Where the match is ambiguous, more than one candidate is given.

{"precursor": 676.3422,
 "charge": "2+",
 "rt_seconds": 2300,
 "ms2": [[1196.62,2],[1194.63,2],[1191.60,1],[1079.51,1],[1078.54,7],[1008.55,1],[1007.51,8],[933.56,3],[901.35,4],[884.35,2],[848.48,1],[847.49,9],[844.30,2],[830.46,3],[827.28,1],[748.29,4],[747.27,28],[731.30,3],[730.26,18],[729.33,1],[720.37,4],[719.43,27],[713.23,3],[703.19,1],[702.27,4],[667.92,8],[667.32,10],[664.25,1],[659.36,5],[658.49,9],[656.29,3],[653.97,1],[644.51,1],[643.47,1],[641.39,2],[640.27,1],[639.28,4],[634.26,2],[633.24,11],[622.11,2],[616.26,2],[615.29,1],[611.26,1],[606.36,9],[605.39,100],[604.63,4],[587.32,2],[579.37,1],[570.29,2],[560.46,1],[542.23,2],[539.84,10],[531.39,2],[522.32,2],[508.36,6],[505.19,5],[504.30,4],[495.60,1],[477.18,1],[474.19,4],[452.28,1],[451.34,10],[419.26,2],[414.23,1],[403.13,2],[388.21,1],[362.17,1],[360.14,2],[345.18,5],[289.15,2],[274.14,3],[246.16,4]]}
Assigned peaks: a2 (246.16), b2 (274.14), b3 (345.18), y1 (451.34), y1 iso1 (452.28), y6²⁺ (504.30), b4 (505.19), y2 (508.36), y7²⁺ (539.84), y3 (605.39), y3 iso1 (606.36), b5 (633.24), b5 iso1 (634.26), parent-H2O²⁺ (667.32), y4 (719.43), y4 iso1 (720.37), b6-NH3 (730.26), b6-NH3 iso1 (731.30), b6 (747.27), b6 iso1 (748.29), y5-NH3 (830.46), y5 (847.49), y5 iso1 (848.48), b8 (901.35), y6 (1007.51), y6 iso1 (1008.55), y7 (1078.54), y7 iso1 (1079.51)
What it could be:
* C[Carbamidomethyl]IAC[Carbamidomethyl]QNPGK[TMTpro]: 0.99
Mods: carbamidomethylation on C1, carbamidomethylation on C4 and a TMTpro tag on K9
Theoretical neutral mass: 1350.6709 Da
Precursor mass error: -0.8 ppm
Backbone bonds with an ion: 7 of 8
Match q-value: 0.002
Species: Homo sapiens
Residues whose order the peaks leave open: C1-I2

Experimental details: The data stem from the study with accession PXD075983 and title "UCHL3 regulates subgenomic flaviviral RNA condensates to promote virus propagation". Taxon: Homo sapiens. Conditions of this sample: strain: HEK293; material: streptavidin pulldown of cell lysate; extract: biotinylated proteins (BASU proximity labelling, streptavidin enrichment); mixed conditions: ZIKV sfRNA-BoxB or control RNA motif, Zika virus or mock infection. The proteins were cleaved with trypsin. Fragmentation was carried out by CID, with Q Exactive HF as the instrument. Expect fragment mass errors of up to 0.5 m/z.